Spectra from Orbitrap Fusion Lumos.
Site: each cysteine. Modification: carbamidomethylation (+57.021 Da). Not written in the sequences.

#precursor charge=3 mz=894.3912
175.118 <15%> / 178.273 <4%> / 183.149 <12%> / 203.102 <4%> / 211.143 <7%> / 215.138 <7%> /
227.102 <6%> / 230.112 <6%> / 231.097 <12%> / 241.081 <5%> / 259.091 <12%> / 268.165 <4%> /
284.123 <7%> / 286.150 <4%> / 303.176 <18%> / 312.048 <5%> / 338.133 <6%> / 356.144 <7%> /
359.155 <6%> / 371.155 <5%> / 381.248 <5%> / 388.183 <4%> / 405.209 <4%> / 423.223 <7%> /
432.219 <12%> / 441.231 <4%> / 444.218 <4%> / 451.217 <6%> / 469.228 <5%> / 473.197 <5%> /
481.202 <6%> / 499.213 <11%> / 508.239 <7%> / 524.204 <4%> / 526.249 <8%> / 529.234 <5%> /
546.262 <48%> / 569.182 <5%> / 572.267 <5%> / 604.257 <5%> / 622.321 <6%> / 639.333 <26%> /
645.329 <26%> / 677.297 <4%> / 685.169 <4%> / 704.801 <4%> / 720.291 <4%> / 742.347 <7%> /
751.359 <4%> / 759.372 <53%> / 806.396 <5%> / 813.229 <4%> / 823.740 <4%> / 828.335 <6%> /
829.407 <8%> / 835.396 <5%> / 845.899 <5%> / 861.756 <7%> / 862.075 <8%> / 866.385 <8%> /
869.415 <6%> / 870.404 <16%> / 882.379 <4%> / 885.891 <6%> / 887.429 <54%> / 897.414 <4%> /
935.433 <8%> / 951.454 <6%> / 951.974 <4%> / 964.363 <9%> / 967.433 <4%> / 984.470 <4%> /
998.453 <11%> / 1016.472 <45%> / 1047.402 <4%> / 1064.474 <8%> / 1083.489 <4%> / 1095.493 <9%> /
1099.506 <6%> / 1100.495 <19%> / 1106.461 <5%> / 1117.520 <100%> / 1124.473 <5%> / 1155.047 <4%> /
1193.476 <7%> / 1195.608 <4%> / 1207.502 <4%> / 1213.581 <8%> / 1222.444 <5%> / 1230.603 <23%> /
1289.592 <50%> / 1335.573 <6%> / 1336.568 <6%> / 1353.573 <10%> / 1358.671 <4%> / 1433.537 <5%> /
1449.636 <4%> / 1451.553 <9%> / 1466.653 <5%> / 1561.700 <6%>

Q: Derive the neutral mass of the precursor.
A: It is 2680.152 Da, since (m/z − 1.00728) × 3 gives that value.

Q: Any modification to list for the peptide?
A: The answer is yes: phosphorylation on S7.

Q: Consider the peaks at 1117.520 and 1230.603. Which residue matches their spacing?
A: The step is 113.083; leucine or isoleucine (L/I) has residue mass 113.084 and matches it.

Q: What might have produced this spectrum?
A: EEPIGIS[+79.9663]GDEDTQITEQNVNEQR
Confidence: probable, 95%
Other candidates: nothing close

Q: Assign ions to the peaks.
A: 175.118 -> y1 | 303.176 -> y2 | 432.219 -> y3 | 546.262 -> y4 | 645.329 -> y5 | 759.372 -> y6 | 887.429 -> y7 | 444.218 -> y7^2 | 1016.472 -> y8 | 1117.520 -> y9 | 1230.603 -> y10 | 1358.671 -> y11 | 259.091 -> b2 | 356.144 -> b3 | 469.228 -> b4 | 526.249 -> b5 | 639.333 -> b6 | 1222.444 -> b11 | 1451.553 -> b13 | 286.150 -> y2-NH3 | 529.234 -> y4-NH3 | 742.347 -> y6-NH3 | 869.415 -> y7-H2O | 870.404 -> y7-NH3 | 998.453 -> y8-H2O | 1099.506 -> y9-H2O | 1100.495 -> y9-NH3 | 1213.581 -> y10-NH3 | 241.081 -> b2-H2O | 338.133 -> b3-H2O | 451.217 -> b4-H2O | 508.239 -> b5-H2O | 1124.473 -> b11-H3PO4 | 1353.573 -> b13-H3PO4 | 1433.537 -> b13-H2O | 1466.653 -> b14-H3PO4 | 231.097 -> a2 | 441.231 -> a4 | 183.149 -> int. PI-CO | 211.143 -> int. PI | 215.138 -> int. IT | 227.102 -> int. EP | 230.112 -> int. TQ | 268.165 -> int. PIG | 359.155 -> int. TEQ | 381.248 -> int. PIGI | 473.197 -> int. TEQN

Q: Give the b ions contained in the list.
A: b2, b3, b4, b5, b6, b11 and b13.

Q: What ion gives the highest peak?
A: The ion observed at m/z 1117.520 is y9. It represents the last 9 residues (TEQNVNEQR), charge 1+.